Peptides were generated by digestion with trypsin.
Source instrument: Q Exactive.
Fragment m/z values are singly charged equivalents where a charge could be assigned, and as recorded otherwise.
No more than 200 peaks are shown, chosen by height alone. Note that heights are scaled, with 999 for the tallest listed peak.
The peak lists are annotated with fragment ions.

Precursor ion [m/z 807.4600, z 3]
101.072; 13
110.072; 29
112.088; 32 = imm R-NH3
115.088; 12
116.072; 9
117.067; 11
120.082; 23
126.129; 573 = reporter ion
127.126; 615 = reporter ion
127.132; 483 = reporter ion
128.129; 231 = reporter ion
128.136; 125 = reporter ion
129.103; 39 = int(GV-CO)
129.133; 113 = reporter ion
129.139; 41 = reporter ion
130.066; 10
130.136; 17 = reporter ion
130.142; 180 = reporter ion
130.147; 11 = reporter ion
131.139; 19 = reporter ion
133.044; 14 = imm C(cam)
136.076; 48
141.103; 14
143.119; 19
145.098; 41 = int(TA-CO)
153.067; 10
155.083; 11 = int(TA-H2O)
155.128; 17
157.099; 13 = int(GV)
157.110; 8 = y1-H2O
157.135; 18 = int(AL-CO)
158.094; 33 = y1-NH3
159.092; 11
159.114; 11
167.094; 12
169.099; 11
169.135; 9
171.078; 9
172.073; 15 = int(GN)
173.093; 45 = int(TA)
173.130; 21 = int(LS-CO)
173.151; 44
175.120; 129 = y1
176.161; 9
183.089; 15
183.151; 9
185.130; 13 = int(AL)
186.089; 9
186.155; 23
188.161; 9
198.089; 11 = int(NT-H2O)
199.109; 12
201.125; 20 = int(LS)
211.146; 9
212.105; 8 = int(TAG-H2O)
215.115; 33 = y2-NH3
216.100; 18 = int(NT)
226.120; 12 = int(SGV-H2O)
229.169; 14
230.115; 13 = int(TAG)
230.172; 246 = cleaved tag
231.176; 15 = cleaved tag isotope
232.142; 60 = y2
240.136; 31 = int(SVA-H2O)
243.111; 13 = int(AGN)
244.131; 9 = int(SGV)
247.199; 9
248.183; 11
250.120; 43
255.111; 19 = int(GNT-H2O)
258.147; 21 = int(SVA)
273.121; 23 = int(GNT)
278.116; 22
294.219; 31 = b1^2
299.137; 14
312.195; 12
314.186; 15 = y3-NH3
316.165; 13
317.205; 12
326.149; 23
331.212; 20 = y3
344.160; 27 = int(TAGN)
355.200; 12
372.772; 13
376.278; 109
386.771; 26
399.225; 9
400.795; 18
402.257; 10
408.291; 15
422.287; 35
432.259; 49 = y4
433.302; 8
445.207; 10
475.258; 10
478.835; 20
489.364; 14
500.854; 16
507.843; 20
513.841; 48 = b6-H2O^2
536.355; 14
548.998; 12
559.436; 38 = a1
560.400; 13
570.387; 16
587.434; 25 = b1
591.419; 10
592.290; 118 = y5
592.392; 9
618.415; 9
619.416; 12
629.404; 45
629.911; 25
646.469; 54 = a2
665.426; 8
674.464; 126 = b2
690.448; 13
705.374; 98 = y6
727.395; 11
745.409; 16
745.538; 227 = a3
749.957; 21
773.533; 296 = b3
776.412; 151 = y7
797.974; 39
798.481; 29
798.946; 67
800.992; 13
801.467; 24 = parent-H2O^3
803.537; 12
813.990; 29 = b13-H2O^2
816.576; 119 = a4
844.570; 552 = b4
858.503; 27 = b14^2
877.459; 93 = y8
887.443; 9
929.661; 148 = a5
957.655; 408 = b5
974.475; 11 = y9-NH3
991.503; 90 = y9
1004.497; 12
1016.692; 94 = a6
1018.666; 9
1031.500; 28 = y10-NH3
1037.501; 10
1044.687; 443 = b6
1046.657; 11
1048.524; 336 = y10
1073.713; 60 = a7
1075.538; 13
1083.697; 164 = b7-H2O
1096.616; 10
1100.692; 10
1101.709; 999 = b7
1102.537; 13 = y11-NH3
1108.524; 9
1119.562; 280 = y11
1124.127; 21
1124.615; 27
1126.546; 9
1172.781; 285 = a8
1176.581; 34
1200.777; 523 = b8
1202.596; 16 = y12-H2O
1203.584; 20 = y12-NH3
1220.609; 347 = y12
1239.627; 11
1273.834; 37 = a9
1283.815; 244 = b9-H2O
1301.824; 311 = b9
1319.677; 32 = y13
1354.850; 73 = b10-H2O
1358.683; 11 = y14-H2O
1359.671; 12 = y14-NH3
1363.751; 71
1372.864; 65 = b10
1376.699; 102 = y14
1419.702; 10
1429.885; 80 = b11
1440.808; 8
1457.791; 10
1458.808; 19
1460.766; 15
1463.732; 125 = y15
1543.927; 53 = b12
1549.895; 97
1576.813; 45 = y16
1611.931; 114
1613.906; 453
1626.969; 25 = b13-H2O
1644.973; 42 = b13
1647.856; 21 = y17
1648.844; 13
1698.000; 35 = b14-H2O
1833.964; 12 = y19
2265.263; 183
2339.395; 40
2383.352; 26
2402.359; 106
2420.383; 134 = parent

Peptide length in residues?
20 residues long.

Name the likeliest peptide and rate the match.
  [+229.1629]-K[+229.1629]SVALSGVTAGNTALC[+57.0215]TVGR: 0.99

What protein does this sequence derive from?
2-methylcitrate synthase (prpC, Q937N9), residues 14 to 33 (shared; other genes: 3).

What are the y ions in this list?
y1, y2, y3, y4, y5, y6, y7, y8, y9, y10, y11, y12, y13, y14, y15, y16, y17 and y19.

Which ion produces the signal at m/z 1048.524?
The ion observed at m/z 1048.524 is y10. It represents the last 10 residues (GNTALCTVGR), charge 1+.